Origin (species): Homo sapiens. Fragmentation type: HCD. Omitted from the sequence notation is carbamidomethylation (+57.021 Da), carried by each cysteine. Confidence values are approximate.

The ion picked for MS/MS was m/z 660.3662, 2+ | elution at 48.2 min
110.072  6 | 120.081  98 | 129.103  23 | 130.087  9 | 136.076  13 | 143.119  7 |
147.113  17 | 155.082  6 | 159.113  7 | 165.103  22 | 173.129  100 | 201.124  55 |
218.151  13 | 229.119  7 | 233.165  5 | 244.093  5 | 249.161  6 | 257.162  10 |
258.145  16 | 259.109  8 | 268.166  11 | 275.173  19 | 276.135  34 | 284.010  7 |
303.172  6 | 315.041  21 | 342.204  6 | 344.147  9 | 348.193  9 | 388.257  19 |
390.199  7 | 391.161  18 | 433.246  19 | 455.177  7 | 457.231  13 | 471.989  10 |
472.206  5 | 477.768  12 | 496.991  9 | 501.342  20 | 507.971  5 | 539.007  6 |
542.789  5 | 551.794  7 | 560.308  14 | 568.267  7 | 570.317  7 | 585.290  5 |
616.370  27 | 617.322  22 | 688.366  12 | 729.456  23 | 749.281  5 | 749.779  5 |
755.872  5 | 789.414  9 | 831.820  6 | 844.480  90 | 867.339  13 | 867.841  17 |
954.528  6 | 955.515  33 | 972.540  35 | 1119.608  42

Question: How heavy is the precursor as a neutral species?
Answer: Take the m/z, subtract 1.00728, multiply what remains by 2, and you get 1318.718 Da.

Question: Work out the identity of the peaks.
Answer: 147.11 y1+ +K, 275.17 y2+ +Q, 388.26 y3+ +L, 501.34 y4+ +L, 616.37 y5+ +D, 729.46 y6+ +I, 844.48 y7+ +D, 972.54 y8+ +Q, 1119.61 y9+ +F, 560.31 y9++, 201.12 b2+ +SL, 348.19 b3+ +F, 129.10 y1-H2O+, 130.09 y1-NH3+, 257.16 y2-H2O+, 258.15 y2-NH3+, 954.53 y8-H2O+, 955.52 y8-NH3+, 477.77 y8-H2O++, 551.79 y9-NH3++, 173.13 a2+, 229.12 int(DI), 244.09 int(QD), 276.14 int(FQ), 342.20 int(IDL), 344.15 int(DID), 391.16 int(FQD), 457.23 int(DIDL), 472.21 int(QDID), 120.08 imm(F)

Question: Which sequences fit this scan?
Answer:
#1 SLFQDIDLLQK, probability 99%

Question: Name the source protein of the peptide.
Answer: Meiotic recombination protein DMC1/LIM15 homolog (DMC1, Q14565), residues 19 to 29.

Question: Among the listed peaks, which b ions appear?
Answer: b2 and b3.

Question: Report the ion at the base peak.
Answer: m/z 173.129 is labelled a2+, which refers to the first 2 residues (SL), charge 1+, minus CO.

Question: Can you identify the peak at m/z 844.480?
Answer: The ion y7+ accounts for m/z 844.480: the last 7 residues (DIDLLQK), charge 1+.